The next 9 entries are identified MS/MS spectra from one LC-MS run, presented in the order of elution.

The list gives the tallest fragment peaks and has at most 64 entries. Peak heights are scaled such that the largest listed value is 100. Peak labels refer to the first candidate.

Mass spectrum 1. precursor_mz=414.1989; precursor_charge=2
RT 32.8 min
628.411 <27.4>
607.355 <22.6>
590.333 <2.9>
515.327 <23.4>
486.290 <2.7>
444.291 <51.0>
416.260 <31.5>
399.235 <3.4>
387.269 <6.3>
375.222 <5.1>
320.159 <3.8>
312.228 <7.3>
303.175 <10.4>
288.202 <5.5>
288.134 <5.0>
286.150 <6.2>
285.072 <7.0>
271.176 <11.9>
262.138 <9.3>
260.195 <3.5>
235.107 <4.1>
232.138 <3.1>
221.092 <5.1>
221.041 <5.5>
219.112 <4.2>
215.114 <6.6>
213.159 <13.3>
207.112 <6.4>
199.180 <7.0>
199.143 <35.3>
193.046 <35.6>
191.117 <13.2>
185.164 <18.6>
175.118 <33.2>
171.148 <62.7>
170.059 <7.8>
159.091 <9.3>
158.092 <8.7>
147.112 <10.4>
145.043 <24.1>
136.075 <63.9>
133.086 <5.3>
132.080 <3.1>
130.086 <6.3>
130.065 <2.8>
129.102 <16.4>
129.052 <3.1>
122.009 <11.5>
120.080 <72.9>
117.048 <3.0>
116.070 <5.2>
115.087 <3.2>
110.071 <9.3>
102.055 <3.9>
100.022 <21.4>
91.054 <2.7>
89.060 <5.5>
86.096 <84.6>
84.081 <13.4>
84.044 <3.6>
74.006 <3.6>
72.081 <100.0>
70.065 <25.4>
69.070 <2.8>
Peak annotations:
175.118	y1
288.202	y2
387.269	y3
444.291	y4
607.355	y5
221.041	b2
158.092	y1-17
271.176	y2-17
590.333	y5-17
193.046	a2
185.164	VL-28 internal
213.159	VL internal
221.092	YG internal
320.159	YGV internal
72.081	V immonium
86.096	L/I immonium
136.075	Y immonium
Candidate peptides:
1. AC[+45.9877]YGVLR: highly likely, 90%
Taxon: Canis lupus
Looks chimeric with: VVLVLAGR [z=2] - b2 199.143, y2 232.138, y3 303.175, b3 312.228, y4 416.260, y5 515.327, y6 628.411

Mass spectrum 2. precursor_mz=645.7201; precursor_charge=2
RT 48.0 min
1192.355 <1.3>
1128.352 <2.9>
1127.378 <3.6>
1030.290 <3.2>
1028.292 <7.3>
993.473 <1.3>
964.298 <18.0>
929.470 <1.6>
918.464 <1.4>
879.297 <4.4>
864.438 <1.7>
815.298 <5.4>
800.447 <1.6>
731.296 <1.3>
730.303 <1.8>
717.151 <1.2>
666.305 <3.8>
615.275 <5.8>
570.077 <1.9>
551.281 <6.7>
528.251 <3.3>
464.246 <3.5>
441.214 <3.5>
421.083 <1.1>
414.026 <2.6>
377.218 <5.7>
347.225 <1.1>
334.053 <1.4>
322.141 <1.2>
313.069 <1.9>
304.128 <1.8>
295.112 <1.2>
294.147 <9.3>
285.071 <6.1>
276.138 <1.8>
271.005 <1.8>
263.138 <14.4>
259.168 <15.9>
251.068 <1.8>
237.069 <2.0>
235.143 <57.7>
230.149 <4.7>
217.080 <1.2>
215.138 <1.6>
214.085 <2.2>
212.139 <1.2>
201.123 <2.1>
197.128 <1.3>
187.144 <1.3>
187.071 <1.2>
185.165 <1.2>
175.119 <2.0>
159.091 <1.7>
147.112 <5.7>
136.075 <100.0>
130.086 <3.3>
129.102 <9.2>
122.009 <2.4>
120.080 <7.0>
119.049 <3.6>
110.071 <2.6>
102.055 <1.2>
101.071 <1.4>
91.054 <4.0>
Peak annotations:
147.112	y1
294.147	y2
441.214	y3
528.251	y4
615.275	y5
730.303	y6
879.297	y7
1028.292	y8
263.138	b2
129.102	y1-18
130.086	y1-17
230.149	y2-64
276.138	y2-18
377.218	y3-64
464.246	y4-64
551.281	y5-64
666.305	y6-64
815.298	y7-64
964.298	y8-64
235.143	a2
295.112	FM[+15.9949] internal
414.026	C[+45.9877]C[+45.9877]D internal
120.080	F immonium
136.075	Y immonium
Candidate peptides:
1. VYC[+45.9877]C[+45.9877]DSSFM[+15.9949]K: highly likely, 90%
Taxon: Canis lupus

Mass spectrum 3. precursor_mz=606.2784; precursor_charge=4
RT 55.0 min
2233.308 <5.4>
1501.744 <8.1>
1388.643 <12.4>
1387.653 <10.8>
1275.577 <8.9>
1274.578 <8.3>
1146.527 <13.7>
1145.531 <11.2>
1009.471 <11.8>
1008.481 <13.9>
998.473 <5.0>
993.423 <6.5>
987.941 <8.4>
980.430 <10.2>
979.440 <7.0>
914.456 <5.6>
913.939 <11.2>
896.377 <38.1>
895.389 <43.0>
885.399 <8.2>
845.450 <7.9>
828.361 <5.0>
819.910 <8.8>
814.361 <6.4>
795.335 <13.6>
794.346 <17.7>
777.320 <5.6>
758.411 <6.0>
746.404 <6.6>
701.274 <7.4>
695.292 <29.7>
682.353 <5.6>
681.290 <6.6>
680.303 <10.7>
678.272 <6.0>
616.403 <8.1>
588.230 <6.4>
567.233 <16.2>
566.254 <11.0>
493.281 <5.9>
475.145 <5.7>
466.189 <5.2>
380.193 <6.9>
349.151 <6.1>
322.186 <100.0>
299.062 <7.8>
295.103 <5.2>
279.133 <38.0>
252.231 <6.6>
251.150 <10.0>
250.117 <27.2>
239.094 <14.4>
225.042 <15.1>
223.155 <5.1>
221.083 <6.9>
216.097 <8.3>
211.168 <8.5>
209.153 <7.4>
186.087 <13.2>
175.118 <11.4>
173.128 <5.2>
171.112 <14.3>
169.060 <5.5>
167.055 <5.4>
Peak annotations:
175.118	y1
322.186	y2
566.254	y4
680.303	y5
794.346	y6
895.389	y7
1008.481	y8
1145.531	y9
1274.578	y10
1387.653	y11
987.941	y16^2+
171.112	b2
777.320	y6-17
979.440	y16-17^2+
349.151	ANY internal
380.193	LEH internal
475.145	C[+45.9877]STH internal
1146.527	y9 13C
1275.577	y10 13C
Candidate peptides:
1. VANYC[+45.9877]STHLLEHITNNEDFR: highly likely, 90%
Taxon: Canis lupus

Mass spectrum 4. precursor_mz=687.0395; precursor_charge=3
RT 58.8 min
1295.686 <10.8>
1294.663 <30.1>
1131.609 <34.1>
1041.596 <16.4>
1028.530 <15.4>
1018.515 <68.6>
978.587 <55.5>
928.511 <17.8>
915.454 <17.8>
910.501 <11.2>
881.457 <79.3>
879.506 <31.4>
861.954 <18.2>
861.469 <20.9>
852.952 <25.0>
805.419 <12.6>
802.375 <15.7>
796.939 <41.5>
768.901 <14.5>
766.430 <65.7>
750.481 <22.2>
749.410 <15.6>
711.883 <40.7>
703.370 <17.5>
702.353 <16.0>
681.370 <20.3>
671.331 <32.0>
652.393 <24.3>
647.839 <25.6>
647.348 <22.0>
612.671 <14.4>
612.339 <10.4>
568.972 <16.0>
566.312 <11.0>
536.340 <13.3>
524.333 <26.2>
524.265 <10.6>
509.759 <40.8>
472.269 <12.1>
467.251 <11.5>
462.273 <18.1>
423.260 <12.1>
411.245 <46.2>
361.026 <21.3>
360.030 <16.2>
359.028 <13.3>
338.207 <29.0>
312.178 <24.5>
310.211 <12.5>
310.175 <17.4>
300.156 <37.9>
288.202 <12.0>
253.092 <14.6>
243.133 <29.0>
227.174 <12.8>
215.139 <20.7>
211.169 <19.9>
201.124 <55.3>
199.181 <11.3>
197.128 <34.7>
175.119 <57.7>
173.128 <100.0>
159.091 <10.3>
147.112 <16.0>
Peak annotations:
175.119	y1
312.178	y2
411.245	y3
524.333	y4
652.393	y5
766.430	y6
881.457	y7
1018.515	y8
509.759	y8^2+
1131.609	y9
566.312	y9^2+
1294.663	y10
647.839	y10^2+
711.883	y11^2+
796.939	y13^2+
861.469	y14^2+
612.339	y15^3+
338.207	b3
467.251	b4
524.265	b5
928.511	b8
1041.596	b9
647.348	b11^2+
749.410	y6-17
703.370	y11-17^2+
852.952	y14-17^2+
910.501	b8-18
197.128	a2
310.211	a3
681.370	parent-17^3+
199.181	IL-28 internal
215.139	LE-28 internal
227.174	IL internal
243.133	LE internal
253.092	HD internal
300.156	LEG internal
462.273	GLKY internal
612.671	y15^3+ 13C
Candidate peptides:
1. (pyro)-QILEGLKYLHDNQIVHR: almost certain, 99%
Formula: C93H147N27O26 | Bond coverage: 15 of 16 | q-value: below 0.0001 | Taxon: Canis lupus

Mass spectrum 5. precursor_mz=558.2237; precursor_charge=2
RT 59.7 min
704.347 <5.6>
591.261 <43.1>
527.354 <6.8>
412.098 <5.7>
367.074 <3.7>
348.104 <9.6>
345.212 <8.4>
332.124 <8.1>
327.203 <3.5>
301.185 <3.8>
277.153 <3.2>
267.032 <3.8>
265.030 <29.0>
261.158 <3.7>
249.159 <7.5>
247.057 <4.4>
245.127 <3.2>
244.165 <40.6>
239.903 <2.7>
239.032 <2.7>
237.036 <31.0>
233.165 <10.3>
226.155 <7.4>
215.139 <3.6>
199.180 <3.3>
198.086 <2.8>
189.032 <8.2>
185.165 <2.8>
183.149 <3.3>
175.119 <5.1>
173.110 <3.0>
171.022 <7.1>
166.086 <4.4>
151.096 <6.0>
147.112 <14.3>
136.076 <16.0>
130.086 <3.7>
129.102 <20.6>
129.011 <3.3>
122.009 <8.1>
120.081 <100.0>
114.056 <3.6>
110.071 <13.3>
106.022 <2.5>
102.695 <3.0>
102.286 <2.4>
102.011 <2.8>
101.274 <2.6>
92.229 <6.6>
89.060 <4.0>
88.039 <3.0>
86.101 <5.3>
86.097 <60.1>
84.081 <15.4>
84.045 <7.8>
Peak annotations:
147.112	y1
244.165	y2
345.212	y3
591.261	y5
704.347	y6
265.030	b2
412.098	b3
129.102	y1-18
130.086	y1-17
226.155	y2-18
327.203	y3-18
88.039	a1
237.036	a2
233.165	FI-28 internal
247.057	PC[+45.9877] internal
261.158	FI internal
348.104	PC[+45.9877]T internal
84.081	K-17 immonium
86.097	L/I immonium
120.081	F immonium
Candidate peptides:
1. DC[+45.9877]FIPC[+45.9877]TPK: highly likely, 90%
Taxon: Canis lupus

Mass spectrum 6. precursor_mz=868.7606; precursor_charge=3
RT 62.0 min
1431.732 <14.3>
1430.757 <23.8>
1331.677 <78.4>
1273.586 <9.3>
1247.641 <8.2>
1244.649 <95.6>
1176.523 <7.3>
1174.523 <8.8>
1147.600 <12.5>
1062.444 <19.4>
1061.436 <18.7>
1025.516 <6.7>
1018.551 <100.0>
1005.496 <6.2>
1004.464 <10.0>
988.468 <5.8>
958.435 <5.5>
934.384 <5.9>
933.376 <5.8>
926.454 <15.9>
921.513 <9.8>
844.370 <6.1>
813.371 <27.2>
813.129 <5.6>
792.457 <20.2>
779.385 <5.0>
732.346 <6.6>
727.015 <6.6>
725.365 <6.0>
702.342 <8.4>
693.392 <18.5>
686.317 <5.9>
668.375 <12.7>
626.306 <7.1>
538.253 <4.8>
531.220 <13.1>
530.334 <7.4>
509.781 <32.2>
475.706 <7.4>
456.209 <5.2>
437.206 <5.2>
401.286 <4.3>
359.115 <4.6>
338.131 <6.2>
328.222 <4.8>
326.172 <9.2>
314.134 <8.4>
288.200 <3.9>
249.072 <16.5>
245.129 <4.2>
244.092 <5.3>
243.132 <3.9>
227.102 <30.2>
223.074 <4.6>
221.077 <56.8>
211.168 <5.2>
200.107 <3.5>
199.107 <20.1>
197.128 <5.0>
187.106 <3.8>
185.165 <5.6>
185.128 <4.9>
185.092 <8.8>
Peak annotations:
288.200	y2
401.286	y3
530.334	y4
693.392	y5
792.457	y6
921.513	y7
1018.551	y8
509.781	y8^2+
1147.600	y9
1244.649	y10
1331.677	y11
1430.757	y12
249.072	b2
933.376	b9
1061.436	b10
531.220	b10^2+
1174.523	b11
1273.586	b12
221.077	a2
185.092	SP internal
187.106	VS internal
199.107	PT internal
227.102	PE internal
243.132	EI internal
314.134	SPE internal
326.172	PEV internal
456.209	PTEQ internal
934.384	b9 13C
1062.444	b10 13C
Candidate peptides:
1. C[+45.9877]VDGKGPTEQLVSPEPEVYEILR: highly likely, 90%
Taxon: Canis lupus

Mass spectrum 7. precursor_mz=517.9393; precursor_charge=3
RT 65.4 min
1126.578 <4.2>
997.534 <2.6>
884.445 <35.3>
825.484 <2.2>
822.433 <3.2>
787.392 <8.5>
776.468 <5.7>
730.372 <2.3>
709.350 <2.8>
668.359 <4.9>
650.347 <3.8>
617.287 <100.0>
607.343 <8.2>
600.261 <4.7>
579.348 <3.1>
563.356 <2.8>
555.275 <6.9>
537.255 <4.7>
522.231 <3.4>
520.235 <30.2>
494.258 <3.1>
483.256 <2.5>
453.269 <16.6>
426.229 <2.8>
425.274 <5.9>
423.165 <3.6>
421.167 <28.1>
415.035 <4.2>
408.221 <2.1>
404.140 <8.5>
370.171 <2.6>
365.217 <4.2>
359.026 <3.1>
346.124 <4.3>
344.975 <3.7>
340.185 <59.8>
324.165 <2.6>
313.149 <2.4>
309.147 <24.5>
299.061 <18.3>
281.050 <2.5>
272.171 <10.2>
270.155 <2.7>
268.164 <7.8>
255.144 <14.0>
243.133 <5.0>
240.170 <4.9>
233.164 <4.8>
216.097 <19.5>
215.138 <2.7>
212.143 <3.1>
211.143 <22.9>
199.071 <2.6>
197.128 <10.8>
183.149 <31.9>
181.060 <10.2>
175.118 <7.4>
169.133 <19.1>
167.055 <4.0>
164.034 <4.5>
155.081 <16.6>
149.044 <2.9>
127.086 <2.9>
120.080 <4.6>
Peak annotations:
175.118	y1
272.171	y2
421.167	y3
520.235	y4
617.287	y5
309.147	y5^2+
730.372	y6
787.392	y7
884.445	y8
997.534	y9
1126.578	y10
216.097	b2
313.149	b3
426.229	b4
555.275	b5
668.359	b6
822.433	b8
255.144	y2-17
404.140	y3-17
600.261	y5-17
199.071	b2-17
408.221	b4-18
650.347	b6-18
127.086	PG-28 internal
155.081	PG internal
169.133	PV-28 internal
183.149	PI-28 internal
197.128	PV internal
211.143	PI internal
215.138	IE-28 internal
243.133	IE internal
268.164	IPG internal
340.185	PIE internal
346.124	PVC[+45.9877] internal
365.217	PGLP internal
453.269	PIEI internal
607.343	PIEIPG internal
Candidate peptides:
1. SQPIEIPGLPVC[+45.9877]PR: highly likely, 90%
Taxon: Canis lupus

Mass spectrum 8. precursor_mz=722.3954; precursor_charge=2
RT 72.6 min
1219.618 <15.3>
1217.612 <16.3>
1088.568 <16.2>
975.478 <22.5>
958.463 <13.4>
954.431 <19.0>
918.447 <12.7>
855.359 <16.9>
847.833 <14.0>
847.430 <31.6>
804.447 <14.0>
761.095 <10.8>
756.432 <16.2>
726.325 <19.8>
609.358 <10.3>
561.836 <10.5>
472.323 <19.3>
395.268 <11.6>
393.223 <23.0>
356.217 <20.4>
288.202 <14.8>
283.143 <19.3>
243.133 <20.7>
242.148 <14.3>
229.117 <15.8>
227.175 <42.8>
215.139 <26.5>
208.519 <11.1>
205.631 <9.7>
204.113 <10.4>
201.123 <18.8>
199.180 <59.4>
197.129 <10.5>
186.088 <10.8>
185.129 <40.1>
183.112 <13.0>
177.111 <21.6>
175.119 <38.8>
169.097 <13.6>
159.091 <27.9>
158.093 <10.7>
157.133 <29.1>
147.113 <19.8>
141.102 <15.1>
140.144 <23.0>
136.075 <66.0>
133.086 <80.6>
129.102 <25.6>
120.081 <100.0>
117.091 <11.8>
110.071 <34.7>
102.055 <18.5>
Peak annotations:
175.119	y1
288.202	y2
472.323	y4
847.430	y7
975.478	y8
1088.568	y9
1217.612	y10
227.175	b2
356.217	b3
158.093	y1-17
958.463	y8-17
199.180	a2
102.055	E immonium
Candidate peptides:
1. LLELQEMDALLR: almost certain, 99%
Formula: C63H110N16O20S | Bond coverage: 7 of 11 | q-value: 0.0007 | Taxon: Canis lupus

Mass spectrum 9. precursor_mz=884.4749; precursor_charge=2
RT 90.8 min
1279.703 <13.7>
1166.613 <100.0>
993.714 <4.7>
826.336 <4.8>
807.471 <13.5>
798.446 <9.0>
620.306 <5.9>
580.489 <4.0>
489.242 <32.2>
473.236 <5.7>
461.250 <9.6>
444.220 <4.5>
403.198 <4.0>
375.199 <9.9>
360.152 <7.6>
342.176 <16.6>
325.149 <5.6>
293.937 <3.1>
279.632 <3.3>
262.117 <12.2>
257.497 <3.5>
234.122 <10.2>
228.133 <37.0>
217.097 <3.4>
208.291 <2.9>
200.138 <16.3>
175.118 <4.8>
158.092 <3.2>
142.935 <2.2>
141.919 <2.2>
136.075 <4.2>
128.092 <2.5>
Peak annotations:
175.118	y1
807.471	y7
1166.613	y10
1279.703	y11
228.133	b2
342.176	b3
489.242	b4
158.092	y1-17
325.149	b3-17
200.138	a2
461.250	a4
234.122	NF-28 internal
262.117	NF internal
360.152	PFD internal
375.199	LNF internal
473.236	IPFD internal
620.306	PFDIF internal
Candidate peptides:
1. NLNFIPFDIFITASR: highly likely, 90%
Formula: C84H126N20O22 | Bond coverage: 6 of 14 | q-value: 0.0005 | Taxon: Canis lupus

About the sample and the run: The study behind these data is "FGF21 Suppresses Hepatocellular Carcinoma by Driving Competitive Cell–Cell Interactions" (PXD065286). This sample is of Canis lupus familiaris origin. The sample: strain: MDCK; material: cells; genotype: FLAG-tagged ASK1 stable expression with tetracycline-inducible Scrib shRNA; extract: biotin switch, anti-FLAG immunoprecipitation of ASK1, trypsin digest. Proteolytic enzyme: trypsin. For these measurements the instrument was Q Exactive.